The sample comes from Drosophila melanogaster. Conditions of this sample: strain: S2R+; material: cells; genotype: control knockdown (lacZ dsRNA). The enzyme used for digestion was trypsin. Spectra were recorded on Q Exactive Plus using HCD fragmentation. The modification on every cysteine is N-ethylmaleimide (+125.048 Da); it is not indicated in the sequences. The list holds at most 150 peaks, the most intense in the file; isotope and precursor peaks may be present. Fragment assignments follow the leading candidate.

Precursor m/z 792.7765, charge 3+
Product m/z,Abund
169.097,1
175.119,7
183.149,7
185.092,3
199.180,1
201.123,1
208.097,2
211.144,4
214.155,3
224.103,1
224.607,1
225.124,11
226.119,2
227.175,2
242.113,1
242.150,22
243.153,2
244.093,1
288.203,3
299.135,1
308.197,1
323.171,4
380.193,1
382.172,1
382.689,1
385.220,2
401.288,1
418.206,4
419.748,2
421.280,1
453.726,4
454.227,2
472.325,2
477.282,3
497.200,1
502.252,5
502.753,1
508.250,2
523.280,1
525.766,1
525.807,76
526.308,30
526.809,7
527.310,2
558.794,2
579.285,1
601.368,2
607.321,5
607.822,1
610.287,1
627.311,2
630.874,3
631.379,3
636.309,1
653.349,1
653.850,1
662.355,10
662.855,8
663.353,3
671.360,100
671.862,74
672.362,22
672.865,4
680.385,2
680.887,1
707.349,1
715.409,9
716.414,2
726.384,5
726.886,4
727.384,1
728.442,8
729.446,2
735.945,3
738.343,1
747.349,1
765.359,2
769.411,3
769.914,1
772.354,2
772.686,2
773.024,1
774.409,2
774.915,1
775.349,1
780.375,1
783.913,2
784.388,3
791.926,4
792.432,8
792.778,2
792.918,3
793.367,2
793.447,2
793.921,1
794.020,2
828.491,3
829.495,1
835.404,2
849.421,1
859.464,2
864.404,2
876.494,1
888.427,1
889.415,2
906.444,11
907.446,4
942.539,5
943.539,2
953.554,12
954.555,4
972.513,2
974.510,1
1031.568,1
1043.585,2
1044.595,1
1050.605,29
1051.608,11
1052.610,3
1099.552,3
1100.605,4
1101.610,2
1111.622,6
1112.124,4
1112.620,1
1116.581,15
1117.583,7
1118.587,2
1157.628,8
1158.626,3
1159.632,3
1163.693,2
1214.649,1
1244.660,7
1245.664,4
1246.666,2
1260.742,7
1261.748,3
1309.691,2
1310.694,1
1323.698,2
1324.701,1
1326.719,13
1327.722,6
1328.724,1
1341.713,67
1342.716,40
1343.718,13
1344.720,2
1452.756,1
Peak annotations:
| m/z | ion |
|---|---|
| 175.119 | y1 |
| 728.442 | y7 |
| 953.554 | y9 |
| 477.282 | y9++ |
| 1050.605 | y10 |
| 525.807 | y10++ |
| 1163.693 | y11 |
| 1260.742 | y12 |
| 630.874 | y12++ |
| 735.945 | y14++ |
| 1111.622 | y21++ |
| 380.193 | b4 |
| 508.250 | b5 |
| 636.309 | b6 |
| 835.404 | b8 |
| 906.444 | b9 |
| 1116.581 | b11 |
| 1326.719 | b13 |
| 419.748 | y8-H2O++ |
| 747.349 | b7-NH3 |
| 888.427 | b9-H2O |
| 889.415 | b9-NH3 |
| 1099.552 | b11-NH3 |
| 1309.691 | b13-NH3 |
| 792.778 | parent+++ |
| 226.119 | internal PAG |
| 308.197 | internal PLP |
| 323.171 | internal PPQ |
| 421.280 | internal PLPL |
| 579.285 | internal PPQQQ |
| 707.349 | internal PPQQQQ |
| 526.308 | y10++ isotope |
| 526.809 | y10++ 2nd isotope |
| 527.310 | y10++ 3rd isotope |
| 631.379 | y12++ isotope |
| 729.446 | y7 isotope |
| 907.446 | b9 isotope |
| 954.555 | y9 isotope |
| 1051.608 | y10 isotope |
| 1052.610 | y10 2nd isotope |
| 1112.124 | y21++ isotope |
| 1112.620 | y21++ 2nd isotope |
| 1117.583 | b11 isotope |
| 1118.587 | b11 2nd isotope |
| 1261.748 | y12 isotope |
| 1310.694 | b13-NH3 isotope |
| 1327.722 | b13 isotope |
| 1328.724 | b13 2nd isotope |
Sequence: GPPQQQQAAPLPLPPQPAGSIKR
How sure: probable
Other contenders: -
PTMs: none | Monoisotopic mass: 2375.3074 Da | Precursor error: +0.1 ppm | Intensity explained: 35% | From protein: Protein argonaute-2 (AGO2, Q9VUQ5) | Position in protein: 385-407 | Protein's organism: Drosophila melanogaster | Observed mass: 2375.308 Da